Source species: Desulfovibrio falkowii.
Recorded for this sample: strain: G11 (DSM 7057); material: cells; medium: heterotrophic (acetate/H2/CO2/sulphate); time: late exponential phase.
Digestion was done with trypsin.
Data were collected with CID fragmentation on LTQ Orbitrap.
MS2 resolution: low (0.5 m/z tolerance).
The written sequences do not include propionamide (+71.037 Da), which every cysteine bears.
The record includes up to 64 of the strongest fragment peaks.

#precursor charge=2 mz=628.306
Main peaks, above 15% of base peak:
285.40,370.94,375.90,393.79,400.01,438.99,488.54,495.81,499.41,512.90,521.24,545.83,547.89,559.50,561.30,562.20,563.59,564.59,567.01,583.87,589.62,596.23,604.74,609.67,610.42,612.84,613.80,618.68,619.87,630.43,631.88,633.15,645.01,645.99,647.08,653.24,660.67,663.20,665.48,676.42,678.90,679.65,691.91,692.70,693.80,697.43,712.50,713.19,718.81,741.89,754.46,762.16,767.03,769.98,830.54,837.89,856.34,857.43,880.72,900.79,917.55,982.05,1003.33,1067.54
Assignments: 375.90 [b3] | 400.01 [y4] | 856.34 [b7] | 857.43 [b7 M+1]
Candidate sequences:
  LM(+15.99)DLGFYPGAR (0.90)
Modified residues: oxidation on M2; Chemical formula: C57H86N14O16S; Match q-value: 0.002; Species: Desulfovibrio falkowii; Measured neutral mass: 1254.597 Da; Order taken from the database: L1-D3, L4-Y7, P8-R11